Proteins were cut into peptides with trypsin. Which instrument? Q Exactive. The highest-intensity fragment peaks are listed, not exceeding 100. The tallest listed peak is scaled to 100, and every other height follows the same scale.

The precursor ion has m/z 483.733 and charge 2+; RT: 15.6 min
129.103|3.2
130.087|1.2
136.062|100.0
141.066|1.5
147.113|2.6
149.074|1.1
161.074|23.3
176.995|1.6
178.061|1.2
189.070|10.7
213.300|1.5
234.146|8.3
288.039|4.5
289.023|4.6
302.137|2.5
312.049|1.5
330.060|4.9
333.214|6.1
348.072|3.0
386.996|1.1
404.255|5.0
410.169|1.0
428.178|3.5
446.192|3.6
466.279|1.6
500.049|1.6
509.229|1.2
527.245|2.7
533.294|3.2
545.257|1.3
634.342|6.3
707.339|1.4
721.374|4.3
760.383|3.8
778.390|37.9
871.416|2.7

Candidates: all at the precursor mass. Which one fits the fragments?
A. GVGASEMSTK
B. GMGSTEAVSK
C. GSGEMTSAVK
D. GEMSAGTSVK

Select B (GMGSTEAVSK). b and y ions with a match: 1 for A, 9 for B, 2 for C and 2 for D.

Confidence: 0.99
Fragment matches: {"y8": 778.390, "a2": 161.074, "b2": 189.070, "y2": 234.146, "y6": 634.342, "y3": 333.214, "y4": 404.255, "y7": 721.374, "y8-H2O": 760.383, "y1-H2O": 129.103, "y5": 533.294, "y1": 147.113, "int. TEA": 302.137, "y1-NH3": 130.087}